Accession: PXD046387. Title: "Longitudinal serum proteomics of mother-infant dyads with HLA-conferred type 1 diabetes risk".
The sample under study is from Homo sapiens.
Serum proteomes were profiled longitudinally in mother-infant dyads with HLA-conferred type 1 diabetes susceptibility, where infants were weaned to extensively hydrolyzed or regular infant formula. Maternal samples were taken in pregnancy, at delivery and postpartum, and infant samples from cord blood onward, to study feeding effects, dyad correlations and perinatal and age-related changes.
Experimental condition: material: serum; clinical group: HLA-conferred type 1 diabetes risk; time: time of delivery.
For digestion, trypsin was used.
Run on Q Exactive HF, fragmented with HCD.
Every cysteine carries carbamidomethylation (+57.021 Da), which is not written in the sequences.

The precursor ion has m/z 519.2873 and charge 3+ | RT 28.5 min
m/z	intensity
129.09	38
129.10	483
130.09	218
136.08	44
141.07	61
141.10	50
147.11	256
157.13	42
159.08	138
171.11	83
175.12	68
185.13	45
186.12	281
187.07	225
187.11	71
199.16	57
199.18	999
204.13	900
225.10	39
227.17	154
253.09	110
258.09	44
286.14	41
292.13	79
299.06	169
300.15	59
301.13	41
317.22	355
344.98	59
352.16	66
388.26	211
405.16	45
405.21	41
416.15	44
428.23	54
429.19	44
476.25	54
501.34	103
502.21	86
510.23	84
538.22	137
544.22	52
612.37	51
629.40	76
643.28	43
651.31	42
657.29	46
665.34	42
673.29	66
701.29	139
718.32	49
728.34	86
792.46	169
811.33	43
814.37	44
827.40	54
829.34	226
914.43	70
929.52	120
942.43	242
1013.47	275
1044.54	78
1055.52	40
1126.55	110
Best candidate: LLGEVDHYQLALGK (confidence 99%)
Modified residues: none | Chemical formula: C71H114N18O21 | Mass error: -0.3 ppm | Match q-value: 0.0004 | From protein: Ficolin-3 (FCN3, O75636) | Position in protein: 200-213 | Observed mass: 1554.840 Da | Stretches of unproven order: G3-V5
Ions assigned:
* 147.11 = y1
* 204.13 = y2
* 317.22 = y3
* 388.26 = y4
* 501.34 = y5
* 629.40 = y6
* 792.46 = y7
* 929.52 = y8
* 1044.54 = y9
* 665.34 = y12^2
* 227.17 = b2
* 1055.52 = b9
* 129.10 = y1-H2O
* 130.09 = y1-NH3
* 186.12 = y2-H2O
* 187.11 = y2-NH3
* 612.37 = y6-NH3
* 199.18 = a2
* 157.13 = LA-CO internal
* 159.08 = GE-CO internal
* 171.11 = LG internal
* 185.13 = LA internal
* 187.07 = GE internal
* 225.10 = DH-CO internal
* 253.09 = DH internal
* 286.14 = GEV internal
* 292.13 = YQ internal
* 300.15 = LGE internal
* 301.13 = HY internal
* 352.16 = VDH internal
* 405.21 = YQL internal
* 416.15 = DHY internal
* 429.19 = HYQ internal
* 476.25 = YQLA internal
* 544.22 = DHYQ internal
* 136.08 = imm. Y